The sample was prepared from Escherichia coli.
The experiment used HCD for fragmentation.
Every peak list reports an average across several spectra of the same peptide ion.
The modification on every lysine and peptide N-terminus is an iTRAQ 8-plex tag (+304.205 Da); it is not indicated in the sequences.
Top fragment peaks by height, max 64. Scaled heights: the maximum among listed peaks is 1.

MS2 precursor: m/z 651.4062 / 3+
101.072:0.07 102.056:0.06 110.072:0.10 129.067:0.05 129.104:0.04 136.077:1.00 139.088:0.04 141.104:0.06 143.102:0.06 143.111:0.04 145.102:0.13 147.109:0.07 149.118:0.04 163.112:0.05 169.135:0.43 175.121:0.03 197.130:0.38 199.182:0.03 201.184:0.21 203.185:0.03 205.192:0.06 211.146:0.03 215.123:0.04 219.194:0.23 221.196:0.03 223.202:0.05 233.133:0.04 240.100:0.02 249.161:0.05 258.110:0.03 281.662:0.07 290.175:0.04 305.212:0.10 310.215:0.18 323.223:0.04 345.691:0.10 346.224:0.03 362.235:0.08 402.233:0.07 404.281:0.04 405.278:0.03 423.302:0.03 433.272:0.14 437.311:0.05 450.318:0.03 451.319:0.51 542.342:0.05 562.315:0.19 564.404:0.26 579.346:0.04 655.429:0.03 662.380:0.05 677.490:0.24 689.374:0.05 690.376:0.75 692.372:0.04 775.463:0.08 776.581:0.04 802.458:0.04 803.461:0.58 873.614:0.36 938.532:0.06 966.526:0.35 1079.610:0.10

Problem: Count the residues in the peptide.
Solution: Residue count: 12.

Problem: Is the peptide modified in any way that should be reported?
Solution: No.

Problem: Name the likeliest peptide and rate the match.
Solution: GAEQIYIPVLIK - confident

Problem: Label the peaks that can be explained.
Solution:
101.072 imm Q
102.056 imm E
136.077 imm Y
169.135 int(PV-CO)
197.130 int(PV)
211.146 int(IP)
240.100 int(EQ-H2O)
258.110 int(EQ)
305.212 cleaved tag
310.215 int(IPV)
362.235 b_1
405.278 a_2
423.302 int(IPVL)
433.272 b_2
437.311 y_5^2+
451.319 y_1
562.315 b_3
564.404 y_2
662.380 a_4
677.490 y_3
690.376 b_4
775.463 a_5
803.461 b_5
873.614 y_5
938.532 a_6
966.526 b_6
1079.610 b_7

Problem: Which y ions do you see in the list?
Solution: y1, y2, y3 and y5.

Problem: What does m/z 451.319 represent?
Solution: m/z 451.319: y_1, the last residue (K), charge 1+.

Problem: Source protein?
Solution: Tryptophanase (tnaA, P0A853), residues 104 to 115.